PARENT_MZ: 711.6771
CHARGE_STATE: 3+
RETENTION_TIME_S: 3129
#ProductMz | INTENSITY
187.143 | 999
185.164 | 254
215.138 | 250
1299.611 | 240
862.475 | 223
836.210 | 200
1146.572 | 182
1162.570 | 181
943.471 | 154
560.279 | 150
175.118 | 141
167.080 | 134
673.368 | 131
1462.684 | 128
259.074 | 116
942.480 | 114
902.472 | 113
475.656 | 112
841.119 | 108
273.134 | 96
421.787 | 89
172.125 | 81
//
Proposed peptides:
- TLFATHYHEMTQLEQQR (secure)
Modified residues: none
Elemental formula: C93H141N27O29S
Calculated monoisotopic mass: 2132.0109 Da
Intensity explained: 56%
Bonds covered: 8 of 16
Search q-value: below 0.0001
Source protein: DNA mismatch repair protein MutS (mutS, A0A0K2GIR2)
Species: Nitrospira moscoviensis
Neutral mass: 2132.009 Da
Ion assignments: 175.12 y1 | 187.14 a2 | 215.14 b2 | 560.28 y4 | 673.37 y5 | 902.47 y7 | 1162.57 y9 | 1299.61 y10 | 1462.68 y11

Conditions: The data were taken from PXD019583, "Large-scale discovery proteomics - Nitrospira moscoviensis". Taxonomy: Nitrospira moscoviensis. Sample conditions: run type: fraction series; strain: M-1; genome: NZ_CP011801.1; material: cells; medium: NOB mineral salts medium with nitrite; setting: membrane bioreactor, steady state; extract: soluble protein fraction, high pH reversed-phase fractionated; fraction: high pH fraction 8. Proteolysis was carried out with trypsin. The mass spectrometer used for acquisition was Q Exactive.